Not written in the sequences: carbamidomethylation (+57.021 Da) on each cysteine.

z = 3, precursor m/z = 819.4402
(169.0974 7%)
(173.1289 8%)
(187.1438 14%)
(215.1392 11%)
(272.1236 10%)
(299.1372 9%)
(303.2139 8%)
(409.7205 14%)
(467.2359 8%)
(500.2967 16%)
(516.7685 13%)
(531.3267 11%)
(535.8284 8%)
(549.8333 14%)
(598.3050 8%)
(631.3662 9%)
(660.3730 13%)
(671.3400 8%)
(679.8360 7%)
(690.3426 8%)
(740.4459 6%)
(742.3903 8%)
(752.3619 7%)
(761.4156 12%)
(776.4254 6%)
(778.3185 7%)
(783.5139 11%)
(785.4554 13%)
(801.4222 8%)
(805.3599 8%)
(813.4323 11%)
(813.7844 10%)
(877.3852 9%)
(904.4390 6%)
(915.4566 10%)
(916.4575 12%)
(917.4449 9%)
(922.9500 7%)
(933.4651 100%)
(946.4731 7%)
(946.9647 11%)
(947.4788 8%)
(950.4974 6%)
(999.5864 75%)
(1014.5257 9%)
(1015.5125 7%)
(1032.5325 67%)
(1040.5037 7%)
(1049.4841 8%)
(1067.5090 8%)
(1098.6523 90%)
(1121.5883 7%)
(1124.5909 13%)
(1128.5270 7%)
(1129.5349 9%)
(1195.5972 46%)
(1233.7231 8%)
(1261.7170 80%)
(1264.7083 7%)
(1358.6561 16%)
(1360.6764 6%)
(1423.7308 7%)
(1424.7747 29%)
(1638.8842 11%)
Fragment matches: y2 +RK (303.2139) | y4 +VE (531.3267) | y5 +E (660.3730) | y6 +T (761.4156) | y7++ +G (409.7205) | y8 +D (933.4651) | y8++ (467.2359) | y9 +V (1032.5325) | y9++ (516.7685) | y10 +Y (1195.5972) | y10++ (598.3050) | y11 +Y (1358.6561) | y11++ (679.8360) | y19++ (1121.5883) | b2 +TL (215.1392) | b7 (783.5139) | b9 +TD (999.5864) | b9++ (500.2967) | b10 +V (1098.6523) | b10++ (549.8333) | b11 +Y (1261.7170) | b11++ (631.3662) | b12 +Y (1424.7747) | b14 +VD (1638.8842) | y7-NH3 (801.4222) | y8-H2O (915.4566) | y9-H2O (1014.5257) | y9-NH3 (1015.5125) | a2 (187.1438) | a11 (1233.7231) | precursor-H2O+++ (813.4323) | int. VDG (272.1236) | y8-H2O isotope (916.4575)
Interpretation: TLVTRVITDVYYVDGTEVERK (0.99)
PTMs: none
Formula: C109H178N28O36
Mass error: +1.2 ppm
Bonds covered: 12 of 20
From protein: TP53-binding protein 1 (TP53BP1, Q12888)
Protein positions: 1248-1268
Organism: Homo sapiens
Residues the ladder does not order: T1-L2, V3-I7, T8-D9, V18-E19, R20-K21

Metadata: Organism: Homo sapiens. Sample details: strain: U2OS; treatment: hydroxyurea; time: 24 h; extract: His10-SUMO-2 conjugate purification (denaturing). Protease for the digest: trypsin. Precursors were fragmented using HCD.